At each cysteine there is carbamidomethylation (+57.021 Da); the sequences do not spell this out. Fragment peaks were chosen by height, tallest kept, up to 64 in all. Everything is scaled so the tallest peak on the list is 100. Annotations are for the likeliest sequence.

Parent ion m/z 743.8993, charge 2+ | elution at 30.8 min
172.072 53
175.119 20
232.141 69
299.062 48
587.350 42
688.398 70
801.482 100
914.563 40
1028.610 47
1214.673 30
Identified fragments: y_7 = 801.482, y_6 = 688.398, y_2 = 232.141, b_2 = 172.072, y_9 = 1028.610, y_5 = 587.350, y_8 = 914.563, y_11 = 1214.673, y_1 = 175.119
Peptide candidates:
  GNTGENLLTLLEGR - 99%
Chemical formula: C62H107N19O23
Calculated monoisotopic mass: 1485.7787 Da
Explained intensity: 91%
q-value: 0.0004
Measured neutral mass: 1485.784 Da
Residues whose order the peaks leave open: G1-N2, G4-E5, L10-E12

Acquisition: Cleavage enzyme: trypsin. The measurements were made on Q Exactive.